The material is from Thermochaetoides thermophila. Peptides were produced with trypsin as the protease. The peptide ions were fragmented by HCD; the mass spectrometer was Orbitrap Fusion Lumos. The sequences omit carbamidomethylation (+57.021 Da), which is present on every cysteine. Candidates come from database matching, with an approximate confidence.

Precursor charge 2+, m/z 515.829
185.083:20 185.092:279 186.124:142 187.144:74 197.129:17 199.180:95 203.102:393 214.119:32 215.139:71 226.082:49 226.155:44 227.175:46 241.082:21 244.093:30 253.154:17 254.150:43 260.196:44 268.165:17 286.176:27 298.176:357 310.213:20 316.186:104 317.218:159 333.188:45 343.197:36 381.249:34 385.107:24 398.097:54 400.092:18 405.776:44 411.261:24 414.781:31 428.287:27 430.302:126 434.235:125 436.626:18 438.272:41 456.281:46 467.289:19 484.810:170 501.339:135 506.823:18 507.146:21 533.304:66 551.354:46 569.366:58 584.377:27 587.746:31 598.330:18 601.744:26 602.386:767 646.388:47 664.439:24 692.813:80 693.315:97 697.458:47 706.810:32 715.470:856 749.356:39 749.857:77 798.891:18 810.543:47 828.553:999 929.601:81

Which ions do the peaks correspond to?
y2	260.20
y3	317.22
y4	430.30
y5	501.34
y6	602.39
y7	715.47
y8	828.55
y8 2+	414.78
y9	929.60
b2	203.10
b3	316.19
y6-H2O	584.38
y7-H2O	697.46
y8-H2O	810.54
y8-H2O 2+	405.78
b2-H2O	185.09
b3-H2O	298.18
b4-H2O	411.26
p-H2O 2+	506.82
TL-CO internal	187.14
TL-H2O internal	197.13
LL-CO internal	199.18
TL internal	215.14
LL internal	227.18
LTA-H2O internal	268.17
LTA internal	286.18
TALG internal	343.20

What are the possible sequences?
  TTLLTALGLK, firm, 99%

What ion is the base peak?
At m/z 828.553 the ion is y8, which denotes the last 8 residues (LLTALGLK), charge 1+.

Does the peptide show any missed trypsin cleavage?
None present.